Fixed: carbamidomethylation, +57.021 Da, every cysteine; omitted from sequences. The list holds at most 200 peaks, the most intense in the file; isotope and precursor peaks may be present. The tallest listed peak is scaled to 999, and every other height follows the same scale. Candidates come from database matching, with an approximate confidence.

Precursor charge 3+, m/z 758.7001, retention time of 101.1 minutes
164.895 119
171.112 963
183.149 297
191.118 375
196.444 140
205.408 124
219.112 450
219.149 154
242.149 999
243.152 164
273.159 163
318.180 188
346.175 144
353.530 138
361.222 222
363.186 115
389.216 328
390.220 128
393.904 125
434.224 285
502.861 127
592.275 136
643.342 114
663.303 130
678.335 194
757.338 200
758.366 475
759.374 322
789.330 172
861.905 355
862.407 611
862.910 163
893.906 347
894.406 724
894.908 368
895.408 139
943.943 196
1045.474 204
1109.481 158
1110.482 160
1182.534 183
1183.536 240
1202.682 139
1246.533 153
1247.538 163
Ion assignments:
171.112 → b2
242.149 → b3
243.152 → b3 isotope
318.180 → int VAF
361.222 → a4
363.186 → y3
389.216 → b4
390.220 → b4 isotope
434.224 → y4
678.335 → int PISGWH
861.905 → y16-CH4SO(2+)
862.407 → y16-CH4SO(2+) isotope
862.910 → y16-CH4SO(2+) 2nd isotope
893.906 → y16(2+)
894.406 → y16(2+) isotope
894.908 → y16(2+) 2nd isotope
895.408 → y16(2+) 3rd isotope
1045.474 → y10-CH4SO
1109.481 → y10
1110.482 → y10 isotope
1182.534 → y11-CH4SO
1183.536 → y11-CH4SO isotope
1246.533 → y11
1247.538 → y11 isotope
Candidate: AVAFVPISGWHGDNM(ox)LEASEK [fairly high]
Modifications: oxidation on M15 | Calculated monoisotopic mass: 2273.0787 Da | Mass error: -0.1 ppm | Explained intensity: 64% | Bonds covered: 8 of 20 | Protein: Elongation factor 1-alpha (LOC115578801, A0A671YTV1) | Protein positions: 187-207 | Neutral mass: 2273.078 Da | Order not shown by the fragments: A1-V2, P6-W10, G12-E17, S19-K21

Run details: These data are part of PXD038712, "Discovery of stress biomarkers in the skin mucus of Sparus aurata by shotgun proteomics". Sample origin: Sparus aurata. Sample conditions: material: skin mucus; treatment: hypoxia. The digest was prepared with trypsin. Acquisition was done on Q Exactive.